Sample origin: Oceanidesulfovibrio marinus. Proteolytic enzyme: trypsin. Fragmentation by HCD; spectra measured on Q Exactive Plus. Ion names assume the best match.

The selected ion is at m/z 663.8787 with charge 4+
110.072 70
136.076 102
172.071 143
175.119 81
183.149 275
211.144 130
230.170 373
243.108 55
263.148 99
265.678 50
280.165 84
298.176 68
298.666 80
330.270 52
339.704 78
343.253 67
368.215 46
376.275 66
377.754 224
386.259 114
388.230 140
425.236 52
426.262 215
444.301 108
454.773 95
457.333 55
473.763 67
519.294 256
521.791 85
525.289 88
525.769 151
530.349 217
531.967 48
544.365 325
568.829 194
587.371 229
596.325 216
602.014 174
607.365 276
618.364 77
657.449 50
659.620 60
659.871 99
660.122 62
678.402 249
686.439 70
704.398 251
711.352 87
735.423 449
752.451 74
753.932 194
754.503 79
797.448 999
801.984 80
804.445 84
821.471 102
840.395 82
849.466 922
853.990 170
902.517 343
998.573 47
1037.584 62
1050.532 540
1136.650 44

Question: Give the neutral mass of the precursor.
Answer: 2651.486 Da; that is (m/z − 1.00728) times 4.

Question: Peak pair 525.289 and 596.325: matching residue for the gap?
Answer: The residue mass of alanine (A) is 71.037, which matches the gap of 71.036.

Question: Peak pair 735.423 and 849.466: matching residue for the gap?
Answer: Here the gap is 114.043, a match for asparagine (N) with its residue mass of 114.043.

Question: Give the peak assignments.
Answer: 175.119 is y1+; 388.230 is y4+; 525.289 is y5+; 263.148 is y5++; 596.325 is y6+; 298.666 is y6++; 711.352 is y7+; 840.395 is y8+; 1050.532 is y10+; 525.769 is y10++; 704.398 is y11++; 753.932 is y12++; 797.448 is y13++; 531.967 is y13+++; 853.990 is y14++; 902.517 is y15++; 602.014 is y15+++; 343.253 is b1+; 444.301 is b2+; 607.365 is b3+; 678.402 is b4+; 735.423 is b5+; 849.466 is b6+; 801.984 is b11++; 821.471 is a6+; 659.620 is precursor-NH3++++; 172.071 is internal GN; 183.149 is internal PL-CO; 211.144 is internal PL; 243.108 is internal AGN; 280.165 is internal PLS-H2O; 298.176 is internal PLS; 457.333 is internal VK(tmt); 544.365 is internal SVK(tmt); 657.449 is internal LSVK(tmt); 754.503 is internal PLSVK(tmt); 110.072 is Imm-H; 136.076 is Imm-Y; 230.170 is whole tag; 659.871 is precursor-NH3++++ 13C; 660.122 is precursor-NH3++++ 13C2

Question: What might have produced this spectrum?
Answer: (tmt)-LTYAGNPLSVK(tmt)PLEDAHGGVR - confident

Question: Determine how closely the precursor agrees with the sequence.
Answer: Theoretical m/z = 663.8773, thus error = +2.1 ppm.

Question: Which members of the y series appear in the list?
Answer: y1, y4, y5, y6, y7, y8, y10, y11, y12, y13, y14 and y15.

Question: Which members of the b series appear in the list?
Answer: b1, b2, b3, b4, b5, b6 and b11.

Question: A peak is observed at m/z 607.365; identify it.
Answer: The signal at m/z 607.365 is annotated b3+: the first 3 residues (LTY), charge 1+.